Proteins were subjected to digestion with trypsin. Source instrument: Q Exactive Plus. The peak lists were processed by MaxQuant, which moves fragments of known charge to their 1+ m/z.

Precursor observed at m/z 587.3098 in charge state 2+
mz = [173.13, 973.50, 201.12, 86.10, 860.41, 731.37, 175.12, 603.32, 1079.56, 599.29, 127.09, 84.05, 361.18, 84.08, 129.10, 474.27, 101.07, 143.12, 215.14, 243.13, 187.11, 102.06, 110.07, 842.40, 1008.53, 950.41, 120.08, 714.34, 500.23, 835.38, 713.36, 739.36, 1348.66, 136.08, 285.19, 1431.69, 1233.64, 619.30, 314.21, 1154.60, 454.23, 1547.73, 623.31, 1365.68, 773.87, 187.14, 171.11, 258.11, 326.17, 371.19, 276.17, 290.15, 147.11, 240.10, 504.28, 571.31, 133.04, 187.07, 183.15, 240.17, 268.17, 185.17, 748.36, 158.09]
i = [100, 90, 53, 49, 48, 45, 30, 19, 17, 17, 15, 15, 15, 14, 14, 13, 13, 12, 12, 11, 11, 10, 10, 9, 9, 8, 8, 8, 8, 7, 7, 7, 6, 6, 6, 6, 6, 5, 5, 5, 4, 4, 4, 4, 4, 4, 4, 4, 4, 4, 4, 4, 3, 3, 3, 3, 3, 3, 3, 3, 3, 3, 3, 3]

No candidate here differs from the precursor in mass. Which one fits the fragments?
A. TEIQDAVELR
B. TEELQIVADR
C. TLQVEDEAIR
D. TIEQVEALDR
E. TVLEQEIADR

TVLEQEIADR (E).

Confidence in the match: confident, 99%
Annotated peaks:
ion	m/z
immonium E-H2O	84.05
immonium L/I	86.10
immonium Q	101.07
immonium E	102.06
y(1)-NH3	158.09
a(2)	173.13
y(1)	175.12
AD internal	187.07
b(2)	201.12
LE-CO internal	215.14
EQ-H2O internal	240.10
LE internal	243.13
EQ internal	258.11
y(2)	290.15
b(3)	314.21
y(3)	361.18
LEQ internal	371.19
y(4)	474.27
b(5)	571.31
y(5)	603.32
y(6)-H2O	713.36
y(6)-NH3	714.34
y(6)	731.37
y(7)-H2O	842.40
y(7)	860.41
y(8)	973.50